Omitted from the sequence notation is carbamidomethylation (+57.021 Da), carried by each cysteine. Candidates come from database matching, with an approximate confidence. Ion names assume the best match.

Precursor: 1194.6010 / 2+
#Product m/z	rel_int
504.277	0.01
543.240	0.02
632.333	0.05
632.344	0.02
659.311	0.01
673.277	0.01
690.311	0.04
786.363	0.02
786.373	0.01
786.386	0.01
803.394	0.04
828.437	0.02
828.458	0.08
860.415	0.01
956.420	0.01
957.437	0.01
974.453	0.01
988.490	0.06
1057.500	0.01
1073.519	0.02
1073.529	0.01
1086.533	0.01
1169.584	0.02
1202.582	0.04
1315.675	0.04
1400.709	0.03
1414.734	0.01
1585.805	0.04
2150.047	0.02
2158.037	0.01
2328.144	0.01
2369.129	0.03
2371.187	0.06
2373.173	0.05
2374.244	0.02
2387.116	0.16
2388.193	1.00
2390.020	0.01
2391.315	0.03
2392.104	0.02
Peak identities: 504.277 [y4] | 632.333 [y6 +GA] | 828.458 [y8 +PV] | 988.490 [y9 +C] | 1202.582 [y11 +DV] | 1315.675 [y12 +I] | 1414.734 [y13 +V] | 1585.805 [y15 +GN] | 543.240 [b5] | 690.311 [b6 +F] | 803.394 [b7 +I] | 860.415 [b8 +G] | 974.453 [b9 +N] | 1073.529 [b10 +V] | 1400.709 [b13 +IDV] | 673.277 [b6-NH3] | 786.363 [b7-NH3] | 957.437 [b9-NH3] | 1169.584 [b11-NH3] | 2388.193 [p]
Suggested sequence: ALDNEFIGNVIDVCPVGALTDR [firm, 99%]
Modified residues: only the fixed ones | Elemental formula: C103H166N28O35S | Precursor error: +3.5 ppm | Explained intensity: 73% | Bonds covered: 11 of 21 | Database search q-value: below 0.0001 | Protein: Fe-S-binding domain-containing protein (D1632_05255, A0A3M7LC55) | Position in protein: 201-222 | Protein's organism: Chryseobacterium nematophagum

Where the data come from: Taxonomy: Chryseobacterium nematophagum. Recorded for this sample: material: culture supernatant (secreted proteins); time: overnight culture; extract: TCA precipitation. The protease used was trypsin. Acquisition instrument: timsTOF HT.